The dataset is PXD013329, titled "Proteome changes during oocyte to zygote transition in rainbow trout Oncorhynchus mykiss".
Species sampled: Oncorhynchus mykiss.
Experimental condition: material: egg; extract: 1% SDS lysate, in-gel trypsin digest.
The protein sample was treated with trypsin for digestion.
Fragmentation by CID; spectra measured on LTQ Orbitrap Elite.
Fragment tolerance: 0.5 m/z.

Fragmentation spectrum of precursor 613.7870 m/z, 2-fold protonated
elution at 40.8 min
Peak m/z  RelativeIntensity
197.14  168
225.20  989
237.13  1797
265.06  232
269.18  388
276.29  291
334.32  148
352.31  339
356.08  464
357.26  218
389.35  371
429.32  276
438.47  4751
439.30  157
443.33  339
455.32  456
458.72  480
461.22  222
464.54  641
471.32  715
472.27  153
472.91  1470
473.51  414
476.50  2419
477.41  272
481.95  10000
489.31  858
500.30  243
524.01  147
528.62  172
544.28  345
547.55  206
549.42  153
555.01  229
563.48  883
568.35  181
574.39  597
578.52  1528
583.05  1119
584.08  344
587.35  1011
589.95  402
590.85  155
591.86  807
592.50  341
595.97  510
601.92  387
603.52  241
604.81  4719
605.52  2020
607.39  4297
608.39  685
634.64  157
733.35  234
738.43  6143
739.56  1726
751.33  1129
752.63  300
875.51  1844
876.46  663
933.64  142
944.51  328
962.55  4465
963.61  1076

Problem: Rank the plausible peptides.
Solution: TYSHMMSLTR
How sure: 0.99
Also possible: -

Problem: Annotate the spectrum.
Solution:
ion	m/z
y2	276.29
y3	389.35
y5	607.39
y6	738.43
y7	875.51
y7(2+)	438.47
y8	962.55
y8(2+)	481.95
y9(2+)	563.48
b2	265.06
b3	352.31
b4	489.31
b6	751.33
y8-H2O	944.51
y8-H2O(2+)	472.91
b4-H2O	471.32
b6-H2O	733.35
a2	237.13
a4	461.22
y4 or b8(2+)	476.50
parent-H2O(2+)	604.81
b4-H2O M+1	472.27
y5 M+1	608.39
y6 M+1	739.56
y7 M+1	876.46
y8 M+1	963.61

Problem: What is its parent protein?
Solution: Vitellogenin (vtg1, Q92093), residues 587 to 596; it is shared, with other genes numbering 33.